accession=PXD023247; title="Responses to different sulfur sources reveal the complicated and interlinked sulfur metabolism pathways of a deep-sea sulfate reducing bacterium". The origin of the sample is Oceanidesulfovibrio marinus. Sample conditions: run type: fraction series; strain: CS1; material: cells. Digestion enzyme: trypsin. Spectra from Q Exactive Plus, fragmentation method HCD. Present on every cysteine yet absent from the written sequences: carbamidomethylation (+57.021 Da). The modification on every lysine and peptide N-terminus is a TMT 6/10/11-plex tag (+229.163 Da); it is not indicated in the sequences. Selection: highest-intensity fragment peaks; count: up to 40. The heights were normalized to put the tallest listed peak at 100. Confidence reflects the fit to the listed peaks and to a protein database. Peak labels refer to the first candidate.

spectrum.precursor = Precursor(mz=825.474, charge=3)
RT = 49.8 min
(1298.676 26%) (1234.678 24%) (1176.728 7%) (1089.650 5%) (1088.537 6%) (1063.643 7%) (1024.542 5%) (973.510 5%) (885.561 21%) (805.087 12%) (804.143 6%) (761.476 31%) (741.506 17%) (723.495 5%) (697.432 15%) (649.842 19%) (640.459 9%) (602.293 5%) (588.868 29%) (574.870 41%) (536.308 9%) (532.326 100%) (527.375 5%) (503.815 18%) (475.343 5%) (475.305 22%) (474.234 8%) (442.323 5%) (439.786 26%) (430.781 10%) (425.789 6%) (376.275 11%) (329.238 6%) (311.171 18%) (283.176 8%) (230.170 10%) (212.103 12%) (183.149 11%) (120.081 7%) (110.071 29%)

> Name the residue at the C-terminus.
It is arginine (R).

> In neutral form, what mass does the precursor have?
2473.400 Da, which is the difference m/z − 1.00728 multiplied by 3.

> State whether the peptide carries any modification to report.
Yes, specifically oxidation on M14.

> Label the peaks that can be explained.
697.43: y7, 973.51: y9, 1088.54: y10, 1298.68: y12, 649.84: y12++, 527.38: b3, 640.46: b4, 741.51: b5, 439.79: b6++, 475.31: b7++, 503.82: b8++, 1063.64: b9, 532.33: b9++, 1176.73: b10, 588.87: b10++, 1024.54: y10-CH4SO, 1234.68: y12-CH4SO, 723.50: b5-H2O, 430.78: b6-H2O++, 804.14: parent-CH4SO+++, 110.07: imm(H), 230.17: cleaved tag

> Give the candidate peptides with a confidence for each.
ALLLTHAGGIPIDM[Oxidation]EPVAALAR, 0.99

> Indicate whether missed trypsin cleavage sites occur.
No missed sites.

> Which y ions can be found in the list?
y7, y9, y10 and y12.